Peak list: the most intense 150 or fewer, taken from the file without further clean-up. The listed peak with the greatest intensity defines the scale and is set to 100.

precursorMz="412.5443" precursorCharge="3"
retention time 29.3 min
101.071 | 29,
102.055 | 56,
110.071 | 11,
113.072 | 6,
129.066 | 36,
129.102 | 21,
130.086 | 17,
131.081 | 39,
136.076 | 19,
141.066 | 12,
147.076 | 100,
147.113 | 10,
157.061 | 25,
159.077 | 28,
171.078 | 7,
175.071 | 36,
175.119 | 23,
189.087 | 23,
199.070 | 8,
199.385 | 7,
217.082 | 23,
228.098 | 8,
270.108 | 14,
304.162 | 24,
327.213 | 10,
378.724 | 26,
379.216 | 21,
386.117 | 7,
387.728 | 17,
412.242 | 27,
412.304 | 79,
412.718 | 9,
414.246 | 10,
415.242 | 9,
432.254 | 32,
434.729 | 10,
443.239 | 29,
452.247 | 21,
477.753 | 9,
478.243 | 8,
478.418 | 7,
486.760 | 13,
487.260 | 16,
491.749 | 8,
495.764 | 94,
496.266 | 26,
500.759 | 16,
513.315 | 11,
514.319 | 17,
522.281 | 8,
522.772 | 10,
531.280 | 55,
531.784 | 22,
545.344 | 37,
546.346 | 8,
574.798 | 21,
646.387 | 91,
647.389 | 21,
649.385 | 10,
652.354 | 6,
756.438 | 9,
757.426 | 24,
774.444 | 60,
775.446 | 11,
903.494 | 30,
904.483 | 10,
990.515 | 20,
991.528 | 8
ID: SSASEQTLKER [0.99]
Share of listed intensity explained: 74%
Protein: Citrate synthase, mitochondrial (CIT1, P00890)
Specificity: one end was not made by the enzyme
Order not fixed by the main ion series: none
Peaks accounted for: 101.071 Q immonium; 102.055 E immonium; 131.081 internal-SA-CO; 141.066 internal-SA-H2O; 147.076 a2; 157.061 b2-H2O; 159.077 internal-SA; 175.071 b2; 175.119 y1; 189.087 internal-SE-CO; 199.070 internal-SE-H2O; 217.082 internal-SE; 228.098 b3-H2O; 304.162 y2; 378.724 y6-H2O^2+; 379.216 y6-NH3^2+; 387.728 y6^2+; 414.246 y3-H2O; 432.254 y3; 443.239 y7-H2O^2+; 452.247 y7^2+; 486.760 y8-H2O^2+; 487.260 y8-NH3^2+; 495.764 y8^2+; 496.266 y8^2+ M+1; 522.281 y9-H2O^2+; 522.772 y9-NH3^2+; 531.280 y9^2+; 531.784 y9^2+ M+1; 545.344 y4; 546.346 y4 M+1; 574.798 y10^2+; 646.387 y5; 647.389 y5 M+1; 756.438 y6-H2O; 757.426 y6-NH3; 774.444 y6; 775.446 y6 M+1; 903.494 y7; 990.515 y8

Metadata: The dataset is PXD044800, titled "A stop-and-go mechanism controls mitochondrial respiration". The sample comes from Saccharomyces cerevisiae. Conditions of this sample: material: mitochondria. The proteins had been digested by trypsin. MS/MS acquired on Orbitrap Exploris 480.